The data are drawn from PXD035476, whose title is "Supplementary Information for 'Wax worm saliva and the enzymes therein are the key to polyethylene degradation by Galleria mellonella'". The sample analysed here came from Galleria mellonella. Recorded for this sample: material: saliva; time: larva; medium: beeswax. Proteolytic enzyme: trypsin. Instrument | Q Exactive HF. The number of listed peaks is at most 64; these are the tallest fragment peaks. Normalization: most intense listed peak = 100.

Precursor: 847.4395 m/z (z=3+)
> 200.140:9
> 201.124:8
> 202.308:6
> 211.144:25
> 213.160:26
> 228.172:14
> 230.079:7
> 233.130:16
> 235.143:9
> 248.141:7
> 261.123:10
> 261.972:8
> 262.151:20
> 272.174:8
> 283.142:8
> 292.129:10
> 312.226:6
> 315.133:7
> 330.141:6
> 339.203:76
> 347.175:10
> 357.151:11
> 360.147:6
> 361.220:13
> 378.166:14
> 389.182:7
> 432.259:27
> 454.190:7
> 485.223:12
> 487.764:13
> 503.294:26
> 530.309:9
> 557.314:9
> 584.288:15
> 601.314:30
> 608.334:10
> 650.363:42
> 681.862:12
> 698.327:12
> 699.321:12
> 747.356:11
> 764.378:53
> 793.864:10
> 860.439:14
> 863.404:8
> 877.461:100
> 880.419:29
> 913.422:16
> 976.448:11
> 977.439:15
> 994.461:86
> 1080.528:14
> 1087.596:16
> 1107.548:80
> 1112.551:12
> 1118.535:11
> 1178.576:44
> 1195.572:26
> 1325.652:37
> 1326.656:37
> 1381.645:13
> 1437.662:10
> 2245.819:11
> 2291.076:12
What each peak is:
262.151	y2 +SR
361.220	y3 +V
432.259	y4 +A
503.294	y5 +A
650.363	y6 +F
880.419	y8 +DD
994.461	y9 +N
1107.548	y10 +L
1178.576	y11 +A
1325.652	y12 +F
601.314	b5
764.378	b6 +Y
877.461	b7 +I
487.764	b8^2 +P
1087.596	b9 +L
608.334	b10^2 +Q
681.862	b11^2 +F
976.448	y9-18
977.439	y9-17
485.223	b4-17
584.288	b5-17
747.356	b6-17
860.439	b7-17
211.144	internal IP
228.172	internal KV
230.079	internal ND
339.203	internal PLQ
347.175	internal QFA
1326.656	y12 13C
Putative peptide: [Carbamidomethyl]-MANKVYIPLQFALNDDFAAVSR - 45%; else MANK[Carbamidomethyl]VYIPLQFALNDDFAAVSR - 25%
Neutral mass: 2539.297 Da